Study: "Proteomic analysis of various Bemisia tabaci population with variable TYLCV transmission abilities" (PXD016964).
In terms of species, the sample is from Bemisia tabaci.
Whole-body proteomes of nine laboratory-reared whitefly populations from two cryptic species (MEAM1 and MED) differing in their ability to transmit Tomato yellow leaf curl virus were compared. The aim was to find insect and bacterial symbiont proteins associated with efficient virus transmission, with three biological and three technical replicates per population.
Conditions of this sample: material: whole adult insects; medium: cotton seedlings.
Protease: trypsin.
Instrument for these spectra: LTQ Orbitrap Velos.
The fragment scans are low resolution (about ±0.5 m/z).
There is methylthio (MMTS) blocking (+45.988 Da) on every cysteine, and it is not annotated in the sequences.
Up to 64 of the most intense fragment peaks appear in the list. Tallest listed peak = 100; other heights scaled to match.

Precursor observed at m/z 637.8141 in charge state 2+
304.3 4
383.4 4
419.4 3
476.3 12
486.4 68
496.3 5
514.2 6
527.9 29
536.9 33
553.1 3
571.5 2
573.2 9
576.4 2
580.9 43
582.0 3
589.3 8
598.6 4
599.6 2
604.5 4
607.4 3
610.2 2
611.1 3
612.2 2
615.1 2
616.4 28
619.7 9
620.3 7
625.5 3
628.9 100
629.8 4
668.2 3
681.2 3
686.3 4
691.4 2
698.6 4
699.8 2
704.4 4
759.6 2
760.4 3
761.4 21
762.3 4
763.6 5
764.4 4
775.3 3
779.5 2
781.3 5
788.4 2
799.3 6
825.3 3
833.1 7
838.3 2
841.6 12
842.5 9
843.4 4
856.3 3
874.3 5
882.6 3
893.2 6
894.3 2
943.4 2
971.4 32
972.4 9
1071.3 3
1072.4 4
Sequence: SDTPLGDIGSGAGK [very strong, 99%]
Mods: none
Mass error: -1.1 ppm
Intensity explained: 59%
Bond coverage: 7 of 13
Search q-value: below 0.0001
Protein: ATP synthase F1 subunit epsilon (BEMITA_LOCUS4408, A0A9P0G008)
Matched peaks:
476.3 → y_6
589.3 → y_7
704.4 → y_8
761.4 → y_9
971.4 → y_11
486.4 → y_11^2+
536.9 → y_12^2+
514.2 → b_5
799.3 → b_8
943.4 → b_10
527.9 → y_12-18^2+
496.3 → b_5-18
781.3 → b_8-18
838.3 → b_9-18
628.9 → precursor-18^2+
762.3 → y_9 M+1
972.4 → y_11 M+1